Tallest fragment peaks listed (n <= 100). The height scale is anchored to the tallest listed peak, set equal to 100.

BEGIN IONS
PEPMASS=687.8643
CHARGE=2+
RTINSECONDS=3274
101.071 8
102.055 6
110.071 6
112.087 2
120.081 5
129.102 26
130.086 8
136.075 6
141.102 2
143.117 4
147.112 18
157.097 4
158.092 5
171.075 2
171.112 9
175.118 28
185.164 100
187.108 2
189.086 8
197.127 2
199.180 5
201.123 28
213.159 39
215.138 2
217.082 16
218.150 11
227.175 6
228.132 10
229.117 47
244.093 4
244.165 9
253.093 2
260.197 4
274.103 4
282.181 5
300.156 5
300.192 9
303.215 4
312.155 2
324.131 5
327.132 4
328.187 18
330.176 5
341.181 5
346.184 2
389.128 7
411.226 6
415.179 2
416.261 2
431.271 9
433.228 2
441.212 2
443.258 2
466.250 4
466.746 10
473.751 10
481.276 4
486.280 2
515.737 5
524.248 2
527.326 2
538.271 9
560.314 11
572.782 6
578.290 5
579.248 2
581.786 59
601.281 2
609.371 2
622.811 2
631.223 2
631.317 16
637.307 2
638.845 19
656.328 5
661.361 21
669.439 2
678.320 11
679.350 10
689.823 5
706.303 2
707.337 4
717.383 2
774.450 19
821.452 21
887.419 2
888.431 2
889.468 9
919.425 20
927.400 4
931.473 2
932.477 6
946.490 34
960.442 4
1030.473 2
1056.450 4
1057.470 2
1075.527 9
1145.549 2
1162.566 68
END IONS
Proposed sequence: LVSEGDLTEQKR (99%)
Modifications: none
Chemical formula: C57H99N17O22
Monoisotopic mass: 1373.7151 Da
Share of listed intensity explained: 63%
Cleavages seen: 11 of 11
Measured neutral mass: 1373.714 Da
Residues the ladder does not order: none
Ion assignments:
immonium Q: 101.071
immonium E: 102.055
immonium R-NH3: 112.087
y1-NH3: 158.092
y1: 175.118
a2: 185.164
int. VS: 187.108
int. SE-CO: 189.086
int. LT-H2O: 197.127
int. DL-CO: 201.123
b2: 213.159
int. LT: 215.138
int. SE: 217.082
int. DL: 229.117
int. SEG: 274.103
b3-H2O: 282.181
b3: 300.192
y2: 303.215
int. SEGD: 389.128
b4-H2O: 411.226
int. EGDL: 415.179
y3: 431.271
y8(2+): 473.751
y9(2+): 538.271
y4: 560.314
y10-H2O(2+): 572.782
y10(2+): 581.786
b6: 601.281
y11-NH3(2+): 622.811
y11(2+): 631.317
y5: 661.361
prec-NH3(2+): 679.350
y6: 774.450
y7: 889.468
y8: 946.490
y9: 1075.527
y10-NH3: 1145.549
y10: 1162.566

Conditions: The sample is from Homo sapiens. The sample: strain: K562; treatment: none (nuclear proteome); extract: nuclear extract, FASP digest; method: label-free, UPS2 spike-in. The fragments were produced by HCD.